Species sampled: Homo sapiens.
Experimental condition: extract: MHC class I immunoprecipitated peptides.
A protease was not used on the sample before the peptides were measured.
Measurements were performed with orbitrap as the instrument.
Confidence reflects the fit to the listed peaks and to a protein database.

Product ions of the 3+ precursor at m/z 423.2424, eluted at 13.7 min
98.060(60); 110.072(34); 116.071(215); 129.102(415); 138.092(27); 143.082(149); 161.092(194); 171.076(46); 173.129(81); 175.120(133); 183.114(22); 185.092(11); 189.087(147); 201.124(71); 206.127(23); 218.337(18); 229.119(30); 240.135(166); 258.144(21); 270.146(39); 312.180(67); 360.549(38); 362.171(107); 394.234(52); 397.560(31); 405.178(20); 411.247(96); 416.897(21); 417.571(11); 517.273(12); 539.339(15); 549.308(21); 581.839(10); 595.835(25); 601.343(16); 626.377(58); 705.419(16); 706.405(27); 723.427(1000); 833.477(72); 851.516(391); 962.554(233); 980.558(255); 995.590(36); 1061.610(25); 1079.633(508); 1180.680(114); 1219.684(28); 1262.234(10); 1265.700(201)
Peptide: STVEKPSKVHR
Confidence: secure, 99%
Alternative assignments: none
Formula: C54H94N18O17 | Error: +0.7 ppm | Stretches of unproven order: none
Peak annotations:
723.427,y6
1079.633,y9
851.516,y7
980.558,y8
962.554,y8-H2O
161.092,a2
240.135,internal EK-H2O
189.087,b2
175.120,y1
1180.680,y10
411.247,y3
173.129,internal TV-CO
201.124,internal TV
312.180,y2
626.377,y5
394.234,y10+++
171.076,b2-H2O
270.146,b3-H2O
360.549,y9+++
110.072,immonium H
229.119,internal VE
706.405,y6-NH3
1061.610,y9-H2O
206.127,y3++
183.114,internal TV-H2O
258.144,internal EK
705.419,y6-H2O
539.339,y4
185.092,internal PS
417.571,prec-NH3+++
581.839,y10-H2O++